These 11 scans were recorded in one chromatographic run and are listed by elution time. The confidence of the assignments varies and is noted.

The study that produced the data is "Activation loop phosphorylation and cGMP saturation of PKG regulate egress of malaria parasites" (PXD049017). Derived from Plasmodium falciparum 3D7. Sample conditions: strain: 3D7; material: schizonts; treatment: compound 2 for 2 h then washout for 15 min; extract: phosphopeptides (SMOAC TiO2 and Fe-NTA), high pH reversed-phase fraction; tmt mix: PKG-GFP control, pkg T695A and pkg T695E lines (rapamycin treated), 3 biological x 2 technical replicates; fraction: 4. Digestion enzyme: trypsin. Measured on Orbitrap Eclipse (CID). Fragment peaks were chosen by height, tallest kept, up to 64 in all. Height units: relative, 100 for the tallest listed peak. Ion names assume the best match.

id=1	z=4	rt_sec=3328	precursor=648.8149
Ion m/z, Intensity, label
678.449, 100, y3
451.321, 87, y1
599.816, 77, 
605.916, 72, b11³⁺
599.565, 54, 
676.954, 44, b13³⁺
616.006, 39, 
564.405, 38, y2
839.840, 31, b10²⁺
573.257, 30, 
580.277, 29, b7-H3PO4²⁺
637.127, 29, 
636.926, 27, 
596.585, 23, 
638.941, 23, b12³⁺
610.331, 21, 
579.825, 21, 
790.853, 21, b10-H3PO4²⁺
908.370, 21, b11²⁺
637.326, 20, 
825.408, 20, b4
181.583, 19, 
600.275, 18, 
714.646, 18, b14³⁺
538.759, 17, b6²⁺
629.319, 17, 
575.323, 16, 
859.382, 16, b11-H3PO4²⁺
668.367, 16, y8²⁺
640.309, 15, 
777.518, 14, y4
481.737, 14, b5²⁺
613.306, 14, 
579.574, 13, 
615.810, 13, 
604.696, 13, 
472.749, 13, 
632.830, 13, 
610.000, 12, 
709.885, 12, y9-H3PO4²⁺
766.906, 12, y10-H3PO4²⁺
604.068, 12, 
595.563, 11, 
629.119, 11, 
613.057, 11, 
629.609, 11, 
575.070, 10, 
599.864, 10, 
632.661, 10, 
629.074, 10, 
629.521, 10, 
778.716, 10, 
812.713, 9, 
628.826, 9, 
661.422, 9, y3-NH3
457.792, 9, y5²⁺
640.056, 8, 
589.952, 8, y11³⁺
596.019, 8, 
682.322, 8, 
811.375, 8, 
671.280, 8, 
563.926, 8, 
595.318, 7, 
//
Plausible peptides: {"[TMTpro]-YNNEHNT[Phospho]EYEHVNIK[TMTpro]": "99%"}
Calculated monoisotopic mass: 2591.2303 Da

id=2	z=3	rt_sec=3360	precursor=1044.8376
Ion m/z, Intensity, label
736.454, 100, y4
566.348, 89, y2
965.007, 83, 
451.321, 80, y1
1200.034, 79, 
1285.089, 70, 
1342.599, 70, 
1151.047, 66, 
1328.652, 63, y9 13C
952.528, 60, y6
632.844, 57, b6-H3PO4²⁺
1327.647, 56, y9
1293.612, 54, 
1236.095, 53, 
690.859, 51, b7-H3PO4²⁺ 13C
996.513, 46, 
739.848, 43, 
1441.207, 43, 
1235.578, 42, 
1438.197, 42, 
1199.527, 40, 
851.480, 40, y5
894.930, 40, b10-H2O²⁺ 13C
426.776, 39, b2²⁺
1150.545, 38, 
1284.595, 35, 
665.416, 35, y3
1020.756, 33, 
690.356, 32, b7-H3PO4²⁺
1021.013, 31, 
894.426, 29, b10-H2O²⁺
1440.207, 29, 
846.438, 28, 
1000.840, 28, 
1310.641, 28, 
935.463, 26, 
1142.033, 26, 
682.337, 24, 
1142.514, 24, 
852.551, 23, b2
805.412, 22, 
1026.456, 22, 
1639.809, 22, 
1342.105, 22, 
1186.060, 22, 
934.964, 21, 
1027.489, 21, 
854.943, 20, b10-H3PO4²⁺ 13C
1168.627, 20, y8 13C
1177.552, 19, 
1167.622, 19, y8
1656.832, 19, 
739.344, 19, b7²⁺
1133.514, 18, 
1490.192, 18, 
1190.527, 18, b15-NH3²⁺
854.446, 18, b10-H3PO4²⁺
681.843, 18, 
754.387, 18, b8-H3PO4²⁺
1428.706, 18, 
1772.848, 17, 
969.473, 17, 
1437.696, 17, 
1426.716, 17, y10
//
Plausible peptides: {"[TMTpro]-K[TMTpro]DNNS[Phospho]DDQTVC[Carbamidomethyl]SQTDAVDK[TMTpro]": "99%"}
Calculated monoisotopic mass: 3131.4900 Da

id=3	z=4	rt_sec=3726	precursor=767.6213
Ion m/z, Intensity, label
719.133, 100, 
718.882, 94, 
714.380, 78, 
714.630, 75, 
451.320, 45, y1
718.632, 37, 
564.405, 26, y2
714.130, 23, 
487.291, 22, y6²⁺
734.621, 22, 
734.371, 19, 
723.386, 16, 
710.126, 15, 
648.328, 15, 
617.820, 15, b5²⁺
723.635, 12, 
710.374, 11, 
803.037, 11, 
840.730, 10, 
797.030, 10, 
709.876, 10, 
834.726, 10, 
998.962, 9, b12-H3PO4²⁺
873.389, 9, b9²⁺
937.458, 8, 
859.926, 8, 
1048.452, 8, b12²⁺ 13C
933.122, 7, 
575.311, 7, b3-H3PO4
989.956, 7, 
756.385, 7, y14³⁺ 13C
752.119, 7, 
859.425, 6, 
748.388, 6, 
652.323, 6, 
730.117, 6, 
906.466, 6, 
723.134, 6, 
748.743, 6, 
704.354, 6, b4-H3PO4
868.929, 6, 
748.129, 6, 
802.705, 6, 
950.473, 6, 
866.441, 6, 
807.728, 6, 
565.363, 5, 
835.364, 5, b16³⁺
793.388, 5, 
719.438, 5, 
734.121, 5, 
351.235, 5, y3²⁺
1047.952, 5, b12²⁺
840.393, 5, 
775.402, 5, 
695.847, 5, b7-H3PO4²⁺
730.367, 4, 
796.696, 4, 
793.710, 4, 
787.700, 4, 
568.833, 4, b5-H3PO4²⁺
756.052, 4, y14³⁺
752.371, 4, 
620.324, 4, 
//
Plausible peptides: {"[TMTpro]-SNS[Phospho]EK[TMTpro]S[Phospho]SQEFSDASNHIK[TMTpro]": "30%", "[TMTpro]-SNS[Phospho]EK[TMTpro]SS[Phospho]QEFSDASNHIK[TMTpro]": "30%", "[TMTpro]-S[Phospho]NSEK[TMTpro]S[Phospho]SQEFSDASNHIK[TMTpro]": "20%", "[TMTpro]-S[Phospho]NSEK[TMTpro]SS[Phospho]QEFSDASNHIK[TMTpro]": "20%"}
Too few site-determining ions to place the modification firmly.

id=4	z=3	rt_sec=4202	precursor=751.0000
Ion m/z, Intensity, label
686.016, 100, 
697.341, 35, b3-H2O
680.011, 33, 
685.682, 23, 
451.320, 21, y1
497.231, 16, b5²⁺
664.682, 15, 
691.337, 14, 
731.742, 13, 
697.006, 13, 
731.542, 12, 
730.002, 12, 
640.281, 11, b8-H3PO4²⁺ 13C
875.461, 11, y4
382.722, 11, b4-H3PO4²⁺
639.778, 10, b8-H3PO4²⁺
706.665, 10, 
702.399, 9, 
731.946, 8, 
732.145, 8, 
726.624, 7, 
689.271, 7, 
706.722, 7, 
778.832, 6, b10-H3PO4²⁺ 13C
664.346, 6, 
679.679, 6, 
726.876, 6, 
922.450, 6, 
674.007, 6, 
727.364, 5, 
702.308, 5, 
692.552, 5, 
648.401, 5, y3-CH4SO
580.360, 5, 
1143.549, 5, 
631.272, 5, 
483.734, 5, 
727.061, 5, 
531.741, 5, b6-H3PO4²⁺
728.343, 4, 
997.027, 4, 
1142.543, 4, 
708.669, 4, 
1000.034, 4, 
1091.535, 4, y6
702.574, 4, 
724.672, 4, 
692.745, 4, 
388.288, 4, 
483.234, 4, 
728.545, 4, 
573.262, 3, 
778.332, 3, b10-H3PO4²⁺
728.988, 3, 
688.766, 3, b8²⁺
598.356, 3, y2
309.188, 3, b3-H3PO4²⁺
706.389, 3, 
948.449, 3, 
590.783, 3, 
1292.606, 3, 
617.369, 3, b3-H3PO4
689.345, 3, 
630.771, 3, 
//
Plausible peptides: {"[TMTpro]-RSS[Phospho]FMS[Phospho]TDYNM[Oxidation]K[TMTpro]": "55%", "[TMTpro]-RS[Phospho]SFMS[Phospho]TDYNM[Oxidation]K[TMTpro]": "45%"}
Too few site-determining ions to place the modification firmly.

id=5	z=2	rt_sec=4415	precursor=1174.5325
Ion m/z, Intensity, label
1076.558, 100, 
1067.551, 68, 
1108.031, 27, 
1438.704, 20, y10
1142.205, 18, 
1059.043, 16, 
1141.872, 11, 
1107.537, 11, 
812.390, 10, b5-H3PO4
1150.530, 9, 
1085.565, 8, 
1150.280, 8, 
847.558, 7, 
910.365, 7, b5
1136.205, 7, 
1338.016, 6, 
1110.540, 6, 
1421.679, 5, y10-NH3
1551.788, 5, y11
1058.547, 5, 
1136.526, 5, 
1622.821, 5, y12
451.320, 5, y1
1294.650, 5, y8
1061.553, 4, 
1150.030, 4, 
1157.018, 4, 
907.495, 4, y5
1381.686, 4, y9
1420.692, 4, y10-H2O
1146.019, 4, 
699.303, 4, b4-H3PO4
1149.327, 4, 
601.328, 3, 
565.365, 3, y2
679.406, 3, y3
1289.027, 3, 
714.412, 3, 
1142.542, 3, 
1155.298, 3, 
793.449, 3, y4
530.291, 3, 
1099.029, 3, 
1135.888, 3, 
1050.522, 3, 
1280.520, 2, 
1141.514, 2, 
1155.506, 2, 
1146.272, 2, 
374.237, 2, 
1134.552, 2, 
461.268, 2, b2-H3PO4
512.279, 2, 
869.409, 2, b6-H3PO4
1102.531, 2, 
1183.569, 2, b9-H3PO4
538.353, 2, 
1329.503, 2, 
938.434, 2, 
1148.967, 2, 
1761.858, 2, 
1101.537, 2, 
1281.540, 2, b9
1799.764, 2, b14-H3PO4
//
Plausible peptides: {"[TMTpro]-S[Phospho]SS[Phospho]AIGSNLC[Carbamidomethyl]NNNNK[TMTpro]": "80%", "[TMTpro]-SS[Phospho]S[Phospho]AIGSNLC[Carbamidomethyl]NNNNK[TMTpro]": "10%", "[TMTpro]-S[Phospho]S[Phospho]SAIGSNLC[Carbamidomethyl]NNNNK[TMTpro]": "5%"}
Too few site-determining ions to place the modification firmly.

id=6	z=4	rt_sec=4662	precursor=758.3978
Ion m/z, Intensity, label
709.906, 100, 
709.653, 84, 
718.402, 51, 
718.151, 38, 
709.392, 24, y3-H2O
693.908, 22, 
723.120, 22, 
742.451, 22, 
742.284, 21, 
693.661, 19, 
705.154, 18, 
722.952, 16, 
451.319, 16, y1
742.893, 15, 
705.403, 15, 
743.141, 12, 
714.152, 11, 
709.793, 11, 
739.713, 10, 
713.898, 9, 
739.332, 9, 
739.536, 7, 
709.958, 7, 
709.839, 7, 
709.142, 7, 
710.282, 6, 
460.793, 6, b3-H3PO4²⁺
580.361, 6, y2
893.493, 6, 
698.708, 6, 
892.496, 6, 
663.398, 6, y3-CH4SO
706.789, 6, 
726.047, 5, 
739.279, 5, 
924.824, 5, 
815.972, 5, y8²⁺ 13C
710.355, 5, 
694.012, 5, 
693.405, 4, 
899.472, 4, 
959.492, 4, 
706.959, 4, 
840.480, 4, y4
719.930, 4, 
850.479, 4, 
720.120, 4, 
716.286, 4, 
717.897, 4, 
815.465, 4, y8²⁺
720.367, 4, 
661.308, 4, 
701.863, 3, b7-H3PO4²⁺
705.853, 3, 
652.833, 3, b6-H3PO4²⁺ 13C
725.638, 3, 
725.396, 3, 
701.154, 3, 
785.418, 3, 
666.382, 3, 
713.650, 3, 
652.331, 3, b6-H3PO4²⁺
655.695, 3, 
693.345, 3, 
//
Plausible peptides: {"[TMTpro]-K[TMTpro]NS[Phospho]SES[Phospho]VK[TMTpro]EEIM[Oxidation]EK[TMTpro]": "45%", "[TMTpro]-K[TMTpro]NS[Phospho]S[Phospho]ESVK[TMTpro]EEIM[Oxidation]EK[TMTpro]": "40%", "[TMTpro]-K[TMTpro]NSS[Phospho]ES[Phospho]VK[TMTpro]EEIM[Oxidation]EK[TMTpro]": "5%"}
Too few site-determining ions to place the modification firmly.

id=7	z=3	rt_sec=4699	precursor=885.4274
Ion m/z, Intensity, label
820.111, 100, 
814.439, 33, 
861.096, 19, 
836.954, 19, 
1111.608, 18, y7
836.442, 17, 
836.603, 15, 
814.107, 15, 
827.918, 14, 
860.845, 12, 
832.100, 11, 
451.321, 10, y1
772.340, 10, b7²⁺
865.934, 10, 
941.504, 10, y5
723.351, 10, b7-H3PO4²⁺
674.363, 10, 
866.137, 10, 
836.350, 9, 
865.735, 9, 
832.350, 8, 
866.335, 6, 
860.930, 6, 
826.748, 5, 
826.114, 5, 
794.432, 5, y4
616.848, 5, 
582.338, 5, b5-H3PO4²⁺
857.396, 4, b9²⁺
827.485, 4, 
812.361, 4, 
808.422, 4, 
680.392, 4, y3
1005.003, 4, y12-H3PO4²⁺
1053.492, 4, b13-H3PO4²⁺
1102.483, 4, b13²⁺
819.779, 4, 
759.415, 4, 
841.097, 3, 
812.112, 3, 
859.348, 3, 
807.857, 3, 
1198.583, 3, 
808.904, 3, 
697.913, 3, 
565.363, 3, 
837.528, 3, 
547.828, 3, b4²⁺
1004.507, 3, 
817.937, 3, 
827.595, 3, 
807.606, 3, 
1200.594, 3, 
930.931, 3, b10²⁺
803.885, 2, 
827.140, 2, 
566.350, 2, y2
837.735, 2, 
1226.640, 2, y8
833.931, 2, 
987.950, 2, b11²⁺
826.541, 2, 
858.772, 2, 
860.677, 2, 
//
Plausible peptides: {"[TMTpro]-NEK[TMTpro]NS[Phospho]S[Phospho]DGIFNNDK[TMTpro]": "99%"}
Calculated monoisotopic mass: 2653.2608 Da

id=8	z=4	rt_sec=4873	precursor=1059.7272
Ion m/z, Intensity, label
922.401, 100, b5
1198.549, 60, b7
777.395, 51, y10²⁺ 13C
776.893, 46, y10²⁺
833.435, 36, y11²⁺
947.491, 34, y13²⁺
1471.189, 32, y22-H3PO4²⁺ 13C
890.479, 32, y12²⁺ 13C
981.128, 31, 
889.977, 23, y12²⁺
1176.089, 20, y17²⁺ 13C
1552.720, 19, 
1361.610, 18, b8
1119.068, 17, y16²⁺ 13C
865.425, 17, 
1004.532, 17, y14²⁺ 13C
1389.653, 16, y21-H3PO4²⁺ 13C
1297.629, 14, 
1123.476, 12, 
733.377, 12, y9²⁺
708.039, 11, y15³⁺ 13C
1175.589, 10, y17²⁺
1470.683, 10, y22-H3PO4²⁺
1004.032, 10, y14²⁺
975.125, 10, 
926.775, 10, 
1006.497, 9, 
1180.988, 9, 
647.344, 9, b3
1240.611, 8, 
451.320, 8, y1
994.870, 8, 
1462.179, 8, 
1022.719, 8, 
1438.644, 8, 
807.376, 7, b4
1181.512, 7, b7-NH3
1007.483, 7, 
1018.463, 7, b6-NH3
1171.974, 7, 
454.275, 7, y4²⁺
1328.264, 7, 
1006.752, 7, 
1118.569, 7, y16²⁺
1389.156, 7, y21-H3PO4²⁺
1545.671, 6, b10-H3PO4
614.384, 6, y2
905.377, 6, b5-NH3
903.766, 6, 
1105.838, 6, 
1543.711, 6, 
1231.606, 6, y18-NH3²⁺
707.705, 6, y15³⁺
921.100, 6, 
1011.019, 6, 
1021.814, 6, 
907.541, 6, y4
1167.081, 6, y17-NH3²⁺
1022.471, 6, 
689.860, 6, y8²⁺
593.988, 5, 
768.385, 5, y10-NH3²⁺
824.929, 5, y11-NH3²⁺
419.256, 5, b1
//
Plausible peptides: {"[TMTpro]-NNNC[Carbamidomethyl]DIYYS[Phospho]DNENDNLDIISSNQNDRHYK[TMTpro]": "98%"}
Calculated monoisotopic mass: 4234.8785 Da

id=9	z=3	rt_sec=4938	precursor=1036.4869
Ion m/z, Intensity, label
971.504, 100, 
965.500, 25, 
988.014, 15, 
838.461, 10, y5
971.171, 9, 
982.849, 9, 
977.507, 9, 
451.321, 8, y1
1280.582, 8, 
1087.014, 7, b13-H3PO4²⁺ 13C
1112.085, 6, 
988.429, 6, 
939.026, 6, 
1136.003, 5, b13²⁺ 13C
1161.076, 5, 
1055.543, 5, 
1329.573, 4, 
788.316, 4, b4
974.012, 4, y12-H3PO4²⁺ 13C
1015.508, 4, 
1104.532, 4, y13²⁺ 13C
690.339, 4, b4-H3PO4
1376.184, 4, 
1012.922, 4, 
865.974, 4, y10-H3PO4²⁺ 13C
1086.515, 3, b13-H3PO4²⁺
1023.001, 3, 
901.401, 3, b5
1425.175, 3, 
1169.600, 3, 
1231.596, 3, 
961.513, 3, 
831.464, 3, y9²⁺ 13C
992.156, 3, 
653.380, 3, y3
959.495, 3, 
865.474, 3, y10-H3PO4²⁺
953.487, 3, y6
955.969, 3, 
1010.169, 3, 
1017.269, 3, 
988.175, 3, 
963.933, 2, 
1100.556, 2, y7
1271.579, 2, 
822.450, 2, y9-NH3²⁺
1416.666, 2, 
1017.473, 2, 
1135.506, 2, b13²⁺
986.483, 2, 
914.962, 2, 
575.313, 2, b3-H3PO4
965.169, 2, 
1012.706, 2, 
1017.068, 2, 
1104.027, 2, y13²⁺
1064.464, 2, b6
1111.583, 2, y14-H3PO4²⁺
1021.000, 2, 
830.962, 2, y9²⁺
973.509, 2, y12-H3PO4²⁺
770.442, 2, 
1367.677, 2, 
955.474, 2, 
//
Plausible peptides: {"[TMTpro]-SNS[Phospho]DIYSES[Phospho]QK[TMTpro]FDNASDK[TMTpro]": "60%", "[TMTpro]-S[Phospho]NSDIYSES[Phospho]QK[TMTpro]FDNASDK[TMTpro]": "25%", "[TMTpro]-SNS[Phospho]DIYS[Phospho]ESQK[TMTpro]FDNASDK[TMTpro]": "10%"}
Too few site-determining ions to place the modification firmly.

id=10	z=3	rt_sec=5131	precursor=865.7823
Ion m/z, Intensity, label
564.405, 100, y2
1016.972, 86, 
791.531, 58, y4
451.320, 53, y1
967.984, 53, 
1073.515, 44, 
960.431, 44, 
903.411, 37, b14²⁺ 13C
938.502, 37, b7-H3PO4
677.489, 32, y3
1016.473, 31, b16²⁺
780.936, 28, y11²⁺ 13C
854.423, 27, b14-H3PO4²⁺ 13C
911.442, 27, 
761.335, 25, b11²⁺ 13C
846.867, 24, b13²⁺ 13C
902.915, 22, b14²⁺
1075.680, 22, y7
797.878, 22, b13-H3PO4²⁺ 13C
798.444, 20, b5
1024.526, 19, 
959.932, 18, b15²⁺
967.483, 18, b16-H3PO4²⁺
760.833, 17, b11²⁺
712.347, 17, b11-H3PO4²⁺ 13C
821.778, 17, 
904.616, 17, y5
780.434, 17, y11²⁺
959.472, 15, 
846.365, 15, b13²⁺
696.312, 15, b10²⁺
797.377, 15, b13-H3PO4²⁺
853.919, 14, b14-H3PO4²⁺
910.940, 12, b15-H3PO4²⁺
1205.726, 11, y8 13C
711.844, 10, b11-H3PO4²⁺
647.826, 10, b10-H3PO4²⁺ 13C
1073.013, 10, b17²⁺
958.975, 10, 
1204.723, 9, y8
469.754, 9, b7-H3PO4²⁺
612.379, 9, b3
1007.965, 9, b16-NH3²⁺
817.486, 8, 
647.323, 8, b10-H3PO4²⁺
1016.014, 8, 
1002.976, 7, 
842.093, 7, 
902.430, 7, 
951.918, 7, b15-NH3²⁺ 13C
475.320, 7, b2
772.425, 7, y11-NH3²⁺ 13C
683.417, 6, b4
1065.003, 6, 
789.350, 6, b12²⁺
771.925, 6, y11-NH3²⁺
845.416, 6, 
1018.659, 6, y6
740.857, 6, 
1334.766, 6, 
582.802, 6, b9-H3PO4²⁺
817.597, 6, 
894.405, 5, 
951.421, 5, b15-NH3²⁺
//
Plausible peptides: {"[TMTpro]-AVHADAS[Phospho]PEEEGNLNILK[TMTpro]": "99%"}
Calculated monoisotopic mass: 2594.3238 Da

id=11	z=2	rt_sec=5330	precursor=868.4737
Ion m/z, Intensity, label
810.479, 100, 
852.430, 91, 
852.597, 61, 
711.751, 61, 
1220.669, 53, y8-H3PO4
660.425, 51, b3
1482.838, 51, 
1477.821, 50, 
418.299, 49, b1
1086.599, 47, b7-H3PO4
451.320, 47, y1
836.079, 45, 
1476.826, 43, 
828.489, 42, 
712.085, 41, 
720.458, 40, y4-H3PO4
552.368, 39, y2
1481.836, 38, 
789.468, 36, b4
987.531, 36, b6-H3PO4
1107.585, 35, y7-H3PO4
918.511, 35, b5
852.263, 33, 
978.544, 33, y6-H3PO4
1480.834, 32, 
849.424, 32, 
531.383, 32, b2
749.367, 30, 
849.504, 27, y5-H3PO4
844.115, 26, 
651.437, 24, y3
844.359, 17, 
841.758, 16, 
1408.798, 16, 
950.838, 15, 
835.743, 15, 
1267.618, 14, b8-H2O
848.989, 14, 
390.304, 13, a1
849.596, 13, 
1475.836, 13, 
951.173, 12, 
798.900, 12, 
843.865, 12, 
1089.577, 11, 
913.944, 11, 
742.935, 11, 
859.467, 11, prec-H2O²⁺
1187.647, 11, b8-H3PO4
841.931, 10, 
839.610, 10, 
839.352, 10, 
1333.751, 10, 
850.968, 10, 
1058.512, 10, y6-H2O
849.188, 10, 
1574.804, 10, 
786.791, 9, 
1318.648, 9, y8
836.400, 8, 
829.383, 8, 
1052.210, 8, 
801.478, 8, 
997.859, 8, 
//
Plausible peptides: {"[TMTpro]-LLEEES[Phospho]VTK[TMTpro]": "99%"}
Calculated monoisotopic mass: 1734.9302 Da